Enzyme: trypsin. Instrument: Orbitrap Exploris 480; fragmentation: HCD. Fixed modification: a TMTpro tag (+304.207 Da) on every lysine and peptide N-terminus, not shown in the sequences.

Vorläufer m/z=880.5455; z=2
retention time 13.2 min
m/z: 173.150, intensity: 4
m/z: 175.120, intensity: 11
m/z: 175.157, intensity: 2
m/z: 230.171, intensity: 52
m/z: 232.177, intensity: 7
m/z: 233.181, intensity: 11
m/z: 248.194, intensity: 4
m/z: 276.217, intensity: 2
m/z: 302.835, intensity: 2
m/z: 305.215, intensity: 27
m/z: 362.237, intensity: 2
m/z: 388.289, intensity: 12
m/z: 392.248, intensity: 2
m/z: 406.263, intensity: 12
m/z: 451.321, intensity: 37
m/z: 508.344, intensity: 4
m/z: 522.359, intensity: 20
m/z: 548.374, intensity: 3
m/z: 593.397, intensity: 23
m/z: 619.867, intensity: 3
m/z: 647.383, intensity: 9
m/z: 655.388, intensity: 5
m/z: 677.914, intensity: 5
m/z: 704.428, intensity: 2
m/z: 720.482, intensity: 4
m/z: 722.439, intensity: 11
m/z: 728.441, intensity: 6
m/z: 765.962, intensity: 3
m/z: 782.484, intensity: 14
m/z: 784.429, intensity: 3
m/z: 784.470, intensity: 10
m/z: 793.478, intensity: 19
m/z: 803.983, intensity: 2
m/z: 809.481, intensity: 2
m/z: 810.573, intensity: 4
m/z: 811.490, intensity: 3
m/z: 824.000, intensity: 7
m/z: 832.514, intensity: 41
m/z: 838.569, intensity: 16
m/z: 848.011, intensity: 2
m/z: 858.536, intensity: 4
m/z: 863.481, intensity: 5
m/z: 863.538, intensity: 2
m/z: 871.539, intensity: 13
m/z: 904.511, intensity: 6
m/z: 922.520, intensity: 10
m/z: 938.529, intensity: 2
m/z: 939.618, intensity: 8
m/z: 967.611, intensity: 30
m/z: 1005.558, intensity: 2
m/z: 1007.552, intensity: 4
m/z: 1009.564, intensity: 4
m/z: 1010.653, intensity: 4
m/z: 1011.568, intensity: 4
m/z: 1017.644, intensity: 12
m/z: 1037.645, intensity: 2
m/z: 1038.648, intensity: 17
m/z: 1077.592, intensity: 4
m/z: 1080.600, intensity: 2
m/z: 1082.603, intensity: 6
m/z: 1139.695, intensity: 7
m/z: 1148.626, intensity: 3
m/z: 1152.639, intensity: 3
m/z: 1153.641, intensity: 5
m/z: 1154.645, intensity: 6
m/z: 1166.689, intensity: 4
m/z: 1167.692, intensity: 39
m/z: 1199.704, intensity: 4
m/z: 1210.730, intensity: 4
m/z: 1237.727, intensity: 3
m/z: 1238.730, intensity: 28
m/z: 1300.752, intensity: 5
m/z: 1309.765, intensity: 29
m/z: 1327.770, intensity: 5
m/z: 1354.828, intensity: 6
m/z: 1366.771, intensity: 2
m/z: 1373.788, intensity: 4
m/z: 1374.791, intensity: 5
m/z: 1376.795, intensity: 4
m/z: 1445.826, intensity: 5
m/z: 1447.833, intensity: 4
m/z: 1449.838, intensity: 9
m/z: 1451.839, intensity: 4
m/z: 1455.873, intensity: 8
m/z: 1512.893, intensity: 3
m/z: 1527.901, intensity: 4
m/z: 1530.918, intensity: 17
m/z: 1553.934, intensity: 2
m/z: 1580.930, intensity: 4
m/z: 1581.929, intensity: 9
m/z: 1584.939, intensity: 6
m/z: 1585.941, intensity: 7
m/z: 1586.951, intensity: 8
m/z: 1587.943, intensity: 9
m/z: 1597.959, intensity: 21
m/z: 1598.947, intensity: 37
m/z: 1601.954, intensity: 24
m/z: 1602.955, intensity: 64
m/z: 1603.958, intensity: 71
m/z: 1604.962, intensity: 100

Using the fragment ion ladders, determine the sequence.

The precursor sits at m/z 880.5455 with charge 2+, so the neutral mass is 1759.076 Da.

y series, C-terminal residue first, counted from water plus a proton (19.018):
y1 451.321: +432.303 = K(+304.21)
y2 522.359: +71.038 = A
y3 593.397: +71.038 = A
y4 722.439: +129.042 = E
y5 793.478: +71.039 = A
y6 922.520: +129.042 = E
y7 1354.828: +432.308 = K(+304.21)
The whole peptide (MH+) lies 405.26 above the last y ion, matching T with the terminal +304.21

b ions, from the N-terminus, starting at a proton (1.007):
b1 406.263: +405.256 = T with the terminal +304.21
b2 838.569: +432.306 = K(+304.21)
b3 967.611: +129.042 = E
b4 1038.648: +71.037 = A
b5 1167.692: +129.044 = E
b6 1238.730: +71.038 = A
b7 1309.765: +71.035 = A
Difference between MH+ less water and the last b ion: 432.31 = K(+304.21)

This spectrum was matched to TKEAEAAK, which has a computed mass of 1759.066 Da.

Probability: 99%
Interpreted peaks: {"451.321": "y1", "522.359": "y2", "593.397": "y3", "722.439": "y4", "793.478": "y5", "922.520": "y6", "1354.828": "y7", "677.914": "y7++", "406.263": "b1", "838.569": "b2", "967.611": "b3", "1038.648": "b4", "1167.692": "b5", "1238.730": "b6", "619.867": "b6++", "1309.765": "b7", "655.388": "b7++", "704.428": "y4-H2O", "904.511": "y6-H2O", "810.573": "a2", "939.618": "a3", "1010.653": "a4", "1139.695": "a5", "1210.730": "a6", "871.539": "prec-H2O++", "305.215": "tag ion"}